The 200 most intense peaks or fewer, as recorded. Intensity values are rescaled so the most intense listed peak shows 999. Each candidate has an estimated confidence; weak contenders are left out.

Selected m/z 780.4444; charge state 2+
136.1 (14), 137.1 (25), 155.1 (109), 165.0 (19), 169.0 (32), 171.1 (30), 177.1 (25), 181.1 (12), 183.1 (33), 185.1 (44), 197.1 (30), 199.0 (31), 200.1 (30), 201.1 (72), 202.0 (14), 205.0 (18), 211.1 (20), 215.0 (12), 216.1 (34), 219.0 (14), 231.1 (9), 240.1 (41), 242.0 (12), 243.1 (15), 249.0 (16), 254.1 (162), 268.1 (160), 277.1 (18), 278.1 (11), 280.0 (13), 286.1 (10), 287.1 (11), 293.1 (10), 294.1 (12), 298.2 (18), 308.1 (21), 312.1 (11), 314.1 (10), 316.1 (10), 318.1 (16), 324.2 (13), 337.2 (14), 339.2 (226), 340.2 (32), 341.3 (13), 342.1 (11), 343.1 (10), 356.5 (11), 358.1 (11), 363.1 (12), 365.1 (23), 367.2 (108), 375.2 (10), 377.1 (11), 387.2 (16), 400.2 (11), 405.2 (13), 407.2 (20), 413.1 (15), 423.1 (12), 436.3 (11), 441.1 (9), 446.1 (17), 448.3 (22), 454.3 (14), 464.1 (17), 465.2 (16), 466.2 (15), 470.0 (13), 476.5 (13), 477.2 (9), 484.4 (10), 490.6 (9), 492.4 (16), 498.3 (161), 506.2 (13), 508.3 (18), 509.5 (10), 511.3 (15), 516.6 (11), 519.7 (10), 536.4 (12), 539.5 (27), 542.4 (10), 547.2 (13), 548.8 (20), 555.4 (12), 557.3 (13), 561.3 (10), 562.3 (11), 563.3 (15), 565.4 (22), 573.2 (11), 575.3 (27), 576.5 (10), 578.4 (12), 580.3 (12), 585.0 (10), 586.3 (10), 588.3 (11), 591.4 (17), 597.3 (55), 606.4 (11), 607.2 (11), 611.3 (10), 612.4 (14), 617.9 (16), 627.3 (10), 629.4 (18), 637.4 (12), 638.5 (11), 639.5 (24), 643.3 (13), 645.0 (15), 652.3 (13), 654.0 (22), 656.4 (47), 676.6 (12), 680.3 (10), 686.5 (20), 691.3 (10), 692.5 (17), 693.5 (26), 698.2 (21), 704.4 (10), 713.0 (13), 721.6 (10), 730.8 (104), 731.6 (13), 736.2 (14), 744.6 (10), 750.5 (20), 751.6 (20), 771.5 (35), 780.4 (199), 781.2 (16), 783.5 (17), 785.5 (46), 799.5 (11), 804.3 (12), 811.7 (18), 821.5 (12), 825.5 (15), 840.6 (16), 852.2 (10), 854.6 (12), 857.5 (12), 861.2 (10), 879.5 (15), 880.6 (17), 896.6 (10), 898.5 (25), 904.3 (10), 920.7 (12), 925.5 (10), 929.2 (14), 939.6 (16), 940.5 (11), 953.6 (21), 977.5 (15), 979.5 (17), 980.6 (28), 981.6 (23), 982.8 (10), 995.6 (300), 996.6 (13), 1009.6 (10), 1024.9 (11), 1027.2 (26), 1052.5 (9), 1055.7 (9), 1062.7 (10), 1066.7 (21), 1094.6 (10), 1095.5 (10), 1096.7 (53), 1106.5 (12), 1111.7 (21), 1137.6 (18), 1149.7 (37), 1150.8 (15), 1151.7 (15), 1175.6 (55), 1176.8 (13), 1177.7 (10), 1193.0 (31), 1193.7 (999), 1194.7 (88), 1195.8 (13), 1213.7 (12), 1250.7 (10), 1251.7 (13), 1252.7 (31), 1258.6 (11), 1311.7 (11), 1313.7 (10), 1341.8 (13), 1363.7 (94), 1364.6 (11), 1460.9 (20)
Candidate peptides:
#1 VPGLPTPIENMILR[+10.0083] (prob. 99%)
Modifications: a heavy SILAC label on R14
Molecular formula: C64[13C]6H120N14[15N]4O19S
Calculated monoisotopic mass: 1558.8781 Da
Organism: Homo sapiens
Precursor neutral mass: 1558.874 Da
Residues whose order the peaks leave open: N10-M11
Annotation: 185.1 = y1 +R[+10.0083], 656.4 = y5, 785.5 = y6 +E, 898.5 = y7 +I, 995.6 = y8 +P, 498.3 = y8^2, 1096.7 = y9 +T, 548.8 = y9^2, 1193.7 = y10 +P, 654.0 = y11^2 +L, 1363.7 = y12 +G, 1460.9 = y13 +P, 730.8 = y13^2, 197.1 = b2 +VP, 254.1 = b3 +G, 367.2 = b4 +L, 565.4 = b6 +PT, 1149.7 = b11, 639.5 = y5-NH3, 1175.6 = y10-H2O, 169.0 = a2, 339.2 = a4, 771.5 = p-H2O^2, 996.6 = y8 13C, 1150.8 = b11 13C, 1176.8 = y10-H2O 13C, 1194.7 = y10 13C, 1364.6 = y12 13C

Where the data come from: The sample was obtained from Homo sapiens. The sample: strain: HEK293 Flp-In T-REx; material: whole cell lysate; medium: SILAC DMEM high glucose with 10% dialyzed FBS; time: 72 h after siRNA transfection; silac mix: TRABD siRNA versus non-targeting siRNA. The proteins were cleaved with trypsin. The fragmentation method was HCD, and the measurements were made on Orbitrap Ascend. Expect fragment mass errors of up to 0.5 m/z.